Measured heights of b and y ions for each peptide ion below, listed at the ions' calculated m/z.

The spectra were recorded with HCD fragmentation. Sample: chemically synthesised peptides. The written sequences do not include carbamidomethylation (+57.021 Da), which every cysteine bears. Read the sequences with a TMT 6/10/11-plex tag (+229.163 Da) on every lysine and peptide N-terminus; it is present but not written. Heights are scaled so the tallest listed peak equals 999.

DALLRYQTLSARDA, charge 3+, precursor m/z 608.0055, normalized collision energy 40
181.095 53 y3²⁺
205.082 120 y2
345.197 306 b1
361.183 40 y3
399.755 240 b5²⁺
416.234 493 b2
432.220 80 y4
481.287 27 b6²⁺
519.252 253 y5
529.318 999 b3
545.316 160 b7²⁺
590.807 40 y10²⁺
595.840 293 b8²⁺
632.336 226 y6
642.402 280 b4
652.382 240 b9²⁺
695.898 400 b10²⁺
703.891 226 y12²⁺
731.417 200 b11²⁺
733.384 386 y7
739.410 519 y13²⁺
861.442 186 y8
1024.506 240 y9

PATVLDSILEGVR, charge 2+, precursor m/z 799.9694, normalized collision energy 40
175.119 509 y1
274.187 40 y2
327.223 30 b1
331.209 739 y3
398.260 330 b2
460.251 90 y4
499.308 410 b3
573.336 70 y5
598.376 340 b4
686.420 50 y6
711.460 120 b5
773.452 999 y7
826.487 380 b6
888.479 100 y8
913.519 300 b7
1001.563 120 y9
1026.603 110 b8
1100.631 90 y10
1139.687 50 b9
1201.679 100 y11
1268.730 30 b10
1272.716 60 y12
1424.820 60 b12

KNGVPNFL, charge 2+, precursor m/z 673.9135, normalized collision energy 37
132.102 40 y1
279.170 120 y2
393.213 40 y3
429.284 999 b4²⁺
477.810 70 b5²⁺
490.266 180 y4
534.832 669 b6²⁺
587.428 160 b1
608.366 160 b7²⁺
701.471 210 b2
758.492 400 b3
857.561 330 b4
1068.657 50 b6

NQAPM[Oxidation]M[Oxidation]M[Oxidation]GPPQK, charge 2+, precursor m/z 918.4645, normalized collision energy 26
376.276 200 y1
472.272 400 b2
543.309 999 b3
698.440 400 y4
755.461 200 y5
1293.620 400 y9

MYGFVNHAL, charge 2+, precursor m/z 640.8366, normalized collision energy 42
132.102 30 y1
203.139 30 y2
340.198 80 y3
361.211 350 b1
454.241 10 y4
524.274 230 b2
539.771 30 b7²⁺
553.309 30 y5
581.295 629 b3
700.378 470 y6
728.364 999 b4
827.432 460 b5
941.475 519 b6

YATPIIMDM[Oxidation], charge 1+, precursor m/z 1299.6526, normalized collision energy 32
166.053 20 y1
281.080 50 y2
393.234 250 b1
412.121 40 y3
464.271 480 b2
525.205 20 y4
565.318 999 b3
662.371 30 b4
735.342 70 y6
775.455 649 b5
836.389 10 y7
888.539 490 b6
1019.580 160 b7
1134.607 270 b8

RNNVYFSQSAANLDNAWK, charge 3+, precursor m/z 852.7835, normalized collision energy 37
250.661 20 b2²⁺
307.682 80 b3²⁺
357.216 90 b4²⁺
376.276 999 y1
386.271 70 b1
438.748 280 b5²⁺
512.282 210 b6²⁺
555.798 200 b7²⁺
562.355 839 y2
614.357 80 b3
619.828 529 b8²⁺
633.392 390 y3
663.344 679 b9²⁺
698.862 450 b10²⁺
713.426 120 b4
734.381 410 b11²⁺
747.435 480 y4
791.402 390 b12²⁺
847.944 70 b13²⁺
862.462 490 y5
876.489 150 b5
905.458 140 b14²⁺
962.479 70 b15²⁺
975.546 160 y6
1023.557 80 b6
1089.589 80 y7
1110.589 70 b7
1160.626 60 y8
1318.695 30 y10

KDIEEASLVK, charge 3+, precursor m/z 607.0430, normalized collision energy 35
294.218 40 b1²⁺
351.731 999 b2²⁺
376.276 450 y1
408.273 160 b3²⁺
472.794 390 b4²⁺
475.344 440 y2
537.316 639 b5²⁺
559.337 30 y8²⁺
572.834 460 b6²⁺
587.428 30 b1
588.428 190 y3
616.350 599 b7²⁺
616.850 280 y9²⁺
672.892 250 b8²⁺
675.460 260 y4
702.455 50 b2
722.427 110 b9²⁺
746.497 160 y5
875.540 70 y6
944.582 20 b4
1004.583 50 y7
1073.624 20 b5
1117.667 70 y8
1144.661 10 b6
1231.693 20 b7
1232.694 20 y9

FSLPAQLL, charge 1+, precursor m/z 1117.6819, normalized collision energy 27
373.245 10 y3
377.239 120 b1
464.271 210 b2
541.334 240 y5
577.355 999 b3
654.419 50 y6
674.407 40 b4
741.451 20 y7
745.445 150 b5
873.503 330 b6
986.587 330 b7